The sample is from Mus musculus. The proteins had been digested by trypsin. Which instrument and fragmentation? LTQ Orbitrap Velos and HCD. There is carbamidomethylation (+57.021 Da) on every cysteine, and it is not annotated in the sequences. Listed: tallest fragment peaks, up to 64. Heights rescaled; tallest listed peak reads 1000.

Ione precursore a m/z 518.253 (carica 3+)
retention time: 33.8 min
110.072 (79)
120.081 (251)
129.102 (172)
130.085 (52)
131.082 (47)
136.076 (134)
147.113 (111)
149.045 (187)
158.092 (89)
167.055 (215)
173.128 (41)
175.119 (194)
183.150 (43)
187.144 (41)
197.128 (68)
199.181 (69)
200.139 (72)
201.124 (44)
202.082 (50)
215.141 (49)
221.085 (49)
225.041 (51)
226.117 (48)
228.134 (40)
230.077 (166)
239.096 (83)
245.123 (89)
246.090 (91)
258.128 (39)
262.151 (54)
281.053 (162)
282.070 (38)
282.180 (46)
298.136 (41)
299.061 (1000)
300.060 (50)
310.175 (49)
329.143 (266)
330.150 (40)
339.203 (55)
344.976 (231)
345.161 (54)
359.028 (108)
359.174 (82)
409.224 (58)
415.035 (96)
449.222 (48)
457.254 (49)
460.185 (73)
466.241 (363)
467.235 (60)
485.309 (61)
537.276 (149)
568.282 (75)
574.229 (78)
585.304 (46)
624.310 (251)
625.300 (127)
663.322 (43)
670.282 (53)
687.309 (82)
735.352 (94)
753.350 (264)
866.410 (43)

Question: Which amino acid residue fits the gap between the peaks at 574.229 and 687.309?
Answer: The gap equals 113.080 and corresponds to leucine or isoleucine (L/I), which has a residue mass of 113.084.

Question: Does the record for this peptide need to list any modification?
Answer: No, none.

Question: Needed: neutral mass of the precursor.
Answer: Evaluating 3 × (m/z − 1.00728) gives 1551.737 Da.

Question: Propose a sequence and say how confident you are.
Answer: NDVMNLLESAGFSR, probability 99%

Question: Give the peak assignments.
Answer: 175.119 y1 +R, 262.151 y2 +S, 466.241 y4 +GF, 537.276 y5 +A, 624.310 y6 +S, 753.350 y7 +E, 230.077 b2 +ND, 329.143 b3 +V, 460.185 b4 +M, 574.229 b5 +N, 687.309 b6 +L, 158.092 y1-NH3, 245.123 y2-NH3, 670.282 b6-NH3, 202.082 a2, 345.161 internal VMN, 359.174 internal MNL, 120.081 imm. F

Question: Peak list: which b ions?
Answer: b2, b3, b4, b5 and b6.